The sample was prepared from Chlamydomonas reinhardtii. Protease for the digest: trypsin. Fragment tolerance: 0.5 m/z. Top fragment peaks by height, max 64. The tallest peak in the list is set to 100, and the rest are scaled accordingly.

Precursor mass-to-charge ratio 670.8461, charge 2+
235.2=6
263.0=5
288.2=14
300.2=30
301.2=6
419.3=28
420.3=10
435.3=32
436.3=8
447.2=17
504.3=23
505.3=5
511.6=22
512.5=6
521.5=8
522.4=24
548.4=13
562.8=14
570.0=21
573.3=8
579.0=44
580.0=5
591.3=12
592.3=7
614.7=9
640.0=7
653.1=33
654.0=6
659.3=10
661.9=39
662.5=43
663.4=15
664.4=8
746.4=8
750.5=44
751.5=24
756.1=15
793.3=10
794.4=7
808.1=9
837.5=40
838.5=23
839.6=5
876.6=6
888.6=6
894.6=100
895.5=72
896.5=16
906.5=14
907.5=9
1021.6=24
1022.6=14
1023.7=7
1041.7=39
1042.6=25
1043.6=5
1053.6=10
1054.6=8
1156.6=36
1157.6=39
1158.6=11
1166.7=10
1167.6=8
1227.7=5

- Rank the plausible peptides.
  LADFGSSDLFLR
Match probability: 0.99
Also possible: nothing close

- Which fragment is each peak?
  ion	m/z
y2+	288.2
b3+	300.2
a4+ or y7++	419.3
y3+	435.3
y3+ 13C	436.3
b4+	447.2
b5+	504.3
b5+ 13C	505.3
y9++	521.5
y4+	548.4
y10-H2O++	570.0
b6-H2O+	573.3
y10++	579.0
b6+	591.3
y11++	614.7
p-H2O++	661.9
y5+	663.4
y5+ 13C	664.4
y6+	750.5
y6+ 13C	751.5
b8+	793.3
y7+	837.5
y7+ 13C	838.5
y8-H2O+	876.6
b9-H2O+	888.6
y8+	894.6
y8+ 13C	895.5
b9+	906.5
b9+ 13C	907.5
y9+	1041.7
y9+ 13C	1042.6
b10+	1053.6
b10+ 13C	1054.6
y10+	1156.6
b11+	1166.7
b11+ 13C	1167.6
y11+	1227.7

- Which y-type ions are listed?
  y2, y3, y4, y5, y6, y7, y8, y9, y10 and y11.

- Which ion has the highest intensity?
  The ion y8+ accounts for m/z 894.6: the last 8 residues (GSSDLFLR), charge 1+.